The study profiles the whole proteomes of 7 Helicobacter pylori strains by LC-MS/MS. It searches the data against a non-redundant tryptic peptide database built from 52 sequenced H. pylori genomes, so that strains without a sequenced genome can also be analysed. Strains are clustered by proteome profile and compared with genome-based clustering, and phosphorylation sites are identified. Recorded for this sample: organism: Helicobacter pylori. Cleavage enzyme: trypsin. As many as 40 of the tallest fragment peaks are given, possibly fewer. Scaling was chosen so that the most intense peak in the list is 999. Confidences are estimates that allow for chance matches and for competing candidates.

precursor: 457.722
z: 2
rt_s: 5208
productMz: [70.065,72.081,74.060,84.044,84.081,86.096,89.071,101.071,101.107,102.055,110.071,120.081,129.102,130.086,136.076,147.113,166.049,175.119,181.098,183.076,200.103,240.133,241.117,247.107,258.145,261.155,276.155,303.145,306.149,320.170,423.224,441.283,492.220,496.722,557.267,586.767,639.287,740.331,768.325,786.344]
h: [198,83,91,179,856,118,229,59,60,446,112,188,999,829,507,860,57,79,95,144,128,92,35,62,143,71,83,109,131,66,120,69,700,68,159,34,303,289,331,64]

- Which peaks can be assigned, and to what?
  - 147.113: y1
- 276.155: y2
- 423.224: y3
- 320.170: b2
- 492.220: b4
- 639.287: b5
- 768.325: b6
- 129.102: y1-H2O
- 130.086: y1-NH3
- 258.145: y2-H2O
- 303.145: b2-NH3
- 740.331: a6
- 84.044: E-H2O immonium
- 84.081: K-NH3 immonium
- 101.107: K immonium
- 102.055: E immonium
- 120.081: F immonium
- 136.076: Y immonium

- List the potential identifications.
  YRGDFEK 98%

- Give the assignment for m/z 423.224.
  The ion y3 gives the peak at m/z 423.224; it corresponds to the last 3 residues (FEK), charge 1+.

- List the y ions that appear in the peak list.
  y1, y2 and y3.

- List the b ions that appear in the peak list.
  b2, b4, b5 and b6.